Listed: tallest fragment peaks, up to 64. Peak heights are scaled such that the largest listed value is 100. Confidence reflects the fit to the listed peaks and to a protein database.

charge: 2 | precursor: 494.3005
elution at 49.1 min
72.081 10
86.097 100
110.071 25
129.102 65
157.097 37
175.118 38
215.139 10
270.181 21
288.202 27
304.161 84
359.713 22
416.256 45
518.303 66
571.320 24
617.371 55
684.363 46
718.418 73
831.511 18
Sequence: GVLTVTGGKR (prob. 99%)
Mods: none
Formula: C42H78N14O13
Monoisotopic mass: 986.5873 Da
Matched intensity: 73%
Cleavages seen: 5 of 9
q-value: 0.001
Species: Pseudomonas putida
Order not shown by the fragments: G1-V2, T6-K9
Fragment assignments:
72.081 10 [V immonium]
86.097 100 [L/I immonium]
110.071 25 [unassigned]
129.102 65 [a2]
157.097 37 [b2]
175.118 38 [y1]
215.139 10 [int LT]
270.181 21 [b3]
288.202 27 [unassigned]
304.161 84 [unassigned]
359.713 22 [y7 2+]
416.256 45 [y8 2+]
518.303 66 [y5]
571.320 24 [unassigned]
617.371 55 [y6]
684.363 46 [unassigned]
718.418 73 [y7]
831.511 18 [y8]

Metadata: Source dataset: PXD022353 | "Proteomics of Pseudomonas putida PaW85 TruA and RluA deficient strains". The biological material was derived from Pseudomonas putida KT2440. The study asks how loss of the tRNA pseudouridine synthases TruA or RluA changes the proteome of Pseudomonas putida, in relation to an elevated mutation frequency. Wild-type, truA deletion and rluA deletion strains were grown in three independent cultures each to mid-log phase and compared by label-free whole-cell proteomics. Conditions of this sample: strain: PaW85 (KT2440 isogenic); material: whole cells; genotype: wild type; medium: M9 glucose + casamino acids; time: mid-log phase. Digest: trypsin. MS used: LTQ Orbitrap XL.